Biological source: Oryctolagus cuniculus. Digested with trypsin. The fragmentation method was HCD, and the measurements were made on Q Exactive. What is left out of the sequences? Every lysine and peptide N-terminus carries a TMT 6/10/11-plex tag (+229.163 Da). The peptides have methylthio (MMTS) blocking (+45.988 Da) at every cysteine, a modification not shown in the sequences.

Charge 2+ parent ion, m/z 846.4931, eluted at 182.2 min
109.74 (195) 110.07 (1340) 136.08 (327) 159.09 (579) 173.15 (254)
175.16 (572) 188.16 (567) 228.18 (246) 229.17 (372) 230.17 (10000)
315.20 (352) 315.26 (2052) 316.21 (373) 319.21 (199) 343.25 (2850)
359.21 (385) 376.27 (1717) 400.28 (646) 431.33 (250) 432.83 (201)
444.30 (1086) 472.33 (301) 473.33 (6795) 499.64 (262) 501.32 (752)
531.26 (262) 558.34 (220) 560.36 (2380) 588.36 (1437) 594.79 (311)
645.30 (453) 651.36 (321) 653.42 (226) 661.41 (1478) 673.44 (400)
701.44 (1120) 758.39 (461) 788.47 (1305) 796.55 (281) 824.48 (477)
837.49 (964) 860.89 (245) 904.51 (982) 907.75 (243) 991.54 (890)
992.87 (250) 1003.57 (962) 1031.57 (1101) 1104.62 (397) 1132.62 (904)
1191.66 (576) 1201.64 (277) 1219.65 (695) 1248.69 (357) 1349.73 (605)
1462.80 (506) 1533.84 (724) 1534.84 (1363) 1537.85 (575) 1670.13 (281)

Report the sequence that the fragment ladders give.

Precursor m/z = 846.4931, charge = 2+, neutral mass = 1690.972 Da.

y-ion ladder, read starting at the C-terminus, from H2O plus a proton (19.018):
y1 376.27: +357.25 = K(+229.16)
y2 473.33: +97.06 = P
y3 560.36: +87.03 = S
y4 661.41: +101.05 = T
y6 904.51: +243.10 = a gap (could be D + Q, or E + N, or G + W, in either order)
y7 991.54: +87.03 = S
y8 1104.62: +113.08 = L/I
y9 1191.66: +87.04 = S
y10 1248.69: +57.03 = G
y11 1349.73: +101.04 = T
MH+ - last y ion: 342.25 = L/I with the terminal +229.16

b ions: N-terminus first, starting mass one proton (1.007):
b1 343.25: +342.24 = L/I with the terminal +229.16
b2 444.30: +101.05 = T
b3 501.32: +57.02 = G
b4 588.36: +87.04 = S
b5 701.44: +113.08 = L/I
b6 788.47: +87.03 = S
b8 1031.57: +243.10 = a gap (could be D + Q, or E + N, or G + W, in either order)
b9 1132.62: +101.05 = T
b10 1219.65: +87.03 = S
How far from the last b ion to MH+ minus water? 454.32 = a gap (could be K(+229.16) + P, in either order)

That gives LTGSLS(243.10 Da)TSPK; these steps do not settle the rest. Leu and Ile weigh the same, so both are written L.

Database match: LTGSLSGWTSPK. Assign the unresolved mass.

243.10 = GW (calculated 243.101)
Total: 1690.966 Da calculated, 1690.972 Da from the precursor.

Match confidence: 99%
Annotated peaks: 230.17 whole tag | 473.33 y2 | 343.25 b1 | 560.36 y3 | 315.26 a1 | 376.27 y1 | 661.41 y4 | 588.36 b4 | 788.47 b6 | 701.44 b5 | 1031.57 b8 | 444.30 b2 | 904.51 y6 | 837.49 precursor-H2O^2 | 1003.57 a8 | 1132.62 b9 | 991.54 y7 | 501.32 b3 | 1219.65 b10 | 1349.73 y11 | 159.09 imm(W) | 1191.66 y9 | 673.44 a5 | 1104.62 y8 | 1248.69 y10 | 1201.64 b10-H2O